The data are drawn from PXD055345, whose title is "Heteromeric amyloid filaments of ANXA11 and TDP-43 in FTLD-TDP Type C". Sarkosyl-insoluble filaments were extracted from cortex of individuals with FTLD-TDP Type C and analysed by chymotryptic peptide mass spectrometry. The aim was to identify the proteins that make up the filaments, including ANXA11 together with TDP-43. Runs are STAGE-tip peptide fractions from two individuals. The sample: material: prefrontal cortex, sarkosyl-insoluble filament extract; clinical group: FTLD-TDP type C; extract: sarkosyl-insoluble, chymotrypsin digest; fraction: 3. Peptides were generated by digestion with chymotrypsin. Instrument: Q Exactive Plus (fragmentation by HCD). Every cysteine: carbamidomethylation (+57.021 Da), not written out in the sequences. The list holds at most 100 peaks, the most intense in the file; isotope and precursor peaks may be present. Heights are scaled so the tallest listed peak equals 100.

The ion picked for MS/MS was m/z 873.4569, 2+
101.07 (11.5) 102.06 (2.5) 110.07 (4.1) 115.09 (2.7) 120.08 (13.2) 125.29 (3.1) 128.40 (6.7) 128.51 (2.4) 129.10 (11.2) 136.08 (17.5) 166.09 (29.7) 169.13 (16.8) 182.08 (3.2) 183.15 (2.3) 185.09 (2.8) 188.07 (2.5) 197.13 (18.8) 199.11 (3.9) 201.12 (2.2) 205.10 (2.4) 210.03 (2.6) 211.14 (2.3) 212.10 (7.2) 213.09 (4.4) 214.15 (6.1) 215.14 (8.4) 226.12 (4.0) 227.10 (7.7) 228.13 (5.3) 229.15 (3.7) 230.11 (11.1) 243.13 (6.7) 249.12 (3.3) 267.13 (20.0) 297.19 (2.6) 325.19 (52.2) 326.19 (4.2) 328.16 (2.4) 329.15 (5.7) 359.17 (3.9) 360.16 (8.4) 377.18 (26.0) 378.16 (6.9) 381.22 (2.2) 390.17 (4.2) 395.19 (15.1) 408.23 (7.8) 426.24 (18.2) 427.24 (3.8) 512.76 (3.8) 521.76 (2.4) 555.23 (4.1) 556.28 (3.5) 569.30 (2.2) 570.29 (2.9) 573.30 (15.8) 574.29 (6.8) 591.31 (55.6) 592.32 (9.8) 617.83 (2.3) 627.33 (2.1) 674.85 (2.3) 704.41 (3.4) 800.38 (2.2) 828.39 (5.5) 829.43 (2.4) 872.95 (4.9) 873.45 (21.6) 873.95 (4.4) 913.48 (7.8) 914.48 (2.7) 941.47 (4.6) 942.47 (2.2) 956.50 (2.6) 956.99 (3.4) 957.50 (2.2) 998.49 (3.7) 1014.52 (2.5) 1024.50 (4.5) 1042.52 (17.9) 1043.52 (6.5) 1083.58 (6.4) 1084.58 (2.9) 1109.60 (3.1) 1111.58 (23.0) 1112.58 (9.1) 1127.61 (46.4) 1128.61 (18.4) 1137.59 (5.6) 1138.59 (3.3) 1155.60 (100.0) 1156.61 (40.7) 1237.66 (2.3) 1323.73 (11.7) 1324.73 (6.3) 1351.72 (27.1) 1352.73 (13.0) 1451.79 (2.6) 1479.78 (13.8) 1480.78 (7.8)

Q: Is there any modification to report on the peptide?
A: No.

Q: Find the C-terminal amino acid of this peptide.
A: It is phenylalanine (F).

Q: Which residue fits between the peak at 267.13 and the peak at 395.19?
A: Subtraction gives 128.06, which matches the residue mass of glutamine (Q) (128.06).

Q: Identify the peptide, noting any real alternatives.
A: {"LEGEENRITIPVQTF": 0.99}

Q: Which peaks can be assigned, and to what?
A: b10 = 1155.60, y5 = 591.31, internal PVQ = 325.19, a10 = 1127.61, b10 isotope = 1156.61, y1 = 166.09, b12 = 1351.72, y3-H2O = 377.18, prec++ = 873.45, y2 = 267.13, internal PV = 197.13, a10 isotope = 1128.61, internal PVQT = 426.24, b9 = 1042.52, internal PV-CO = 169.13, y5-H2O = 573.30, y3 = 395.19, b13 = 1479.78, imm. F = 120.08, b12 isotope = 1352.73, a12 = 1323.73, imm. Q = 101.07, internal QT = 230.11, y5 isotope = 592.32, a2 = 215.14, b13 isotope = 1480.78, a8 = 913.48, internal QT-H2O = 212.10, y3-NH3 = 378.16, y5-NH3 = 574.29, b2 = 243.13, b9 isotope = 1043.52, a12 isotope = 1324.73, b10-H2O = 1137.59, b7 = 828.39, internal VQ = 228.13, b8 = 941.47, b9-H2O = 1024.50, prec++ isotope = 873.95, internal PVQ isotope = 326.19, internal PVQT isotope = 427.24, b9-H2O++ = 512.76, y6 = 704.41, y2-H2O = 249.12, b10-H2O isotope = 1138.59, a8 isotope = 914.48, a13 = 1451.79, imm. E = 102.06, a9 = 1014.52, b9++ = 521.76, internal IP-CO = 183.15, b11-H2O++ = 617.83, internal IP = 211.14, b10-H2O++ = 569.30, b8 isotope = 942.47

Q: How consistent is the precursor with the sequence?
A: theoretical_mz=873.4571; error=-0.2 ppm.

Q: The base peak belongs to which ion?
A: The ion b10 gives the peak at m/z 1155.60; it corresponds to the first 10 residues (LEGEENRITI), charge 1+.